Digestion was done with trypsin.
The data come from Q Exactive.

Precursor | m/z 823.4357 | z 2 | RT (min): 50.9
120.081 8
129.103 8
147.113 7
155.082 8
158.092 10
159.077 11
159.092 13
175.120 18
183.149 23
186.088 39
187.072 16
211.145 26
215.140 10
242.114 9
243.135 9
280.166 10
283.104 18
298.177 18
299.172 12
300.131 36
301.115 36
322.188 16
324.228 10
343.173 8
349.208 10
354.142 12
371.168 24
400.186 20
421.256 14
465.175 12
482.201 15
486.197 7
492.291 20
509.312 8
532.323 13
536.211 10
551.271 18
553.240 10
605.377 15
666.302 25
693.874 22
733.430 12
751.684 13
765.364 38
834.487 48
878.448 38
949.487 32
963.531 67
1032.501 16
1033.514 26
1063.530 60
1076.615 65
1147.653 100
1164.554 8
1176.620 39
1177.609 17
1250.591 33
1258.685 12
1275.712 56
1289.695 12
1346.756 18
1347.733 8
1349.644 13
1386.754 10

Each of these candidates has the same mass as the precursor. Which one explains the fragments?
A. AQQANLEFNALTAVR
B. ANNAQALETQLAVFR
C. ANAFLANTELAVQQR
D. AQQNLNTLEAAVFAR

Chosen: B (ANNAQALETQLAVFR).

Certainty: high, 99%
Peak annotations:
y1 175.12
y2 322.19
y3 421.26
y4 492.29
y5 605.38
y6 733.43
y7 834.49
y8 963.53
y9 1076.62
y10 1147.65
y11 1275.71
y12 1346.76
b2 186.09
b3 300.13
b4 371.17
y11-NH3 1258.69
b3-NH3 283.10
b4-NH3 354.14
b5-NH3 482.20
b6-NH3 553.24
a2 158.09
a4 343.17
LE-CO internal 215.14
LE internal 243.14
immonium F 120.08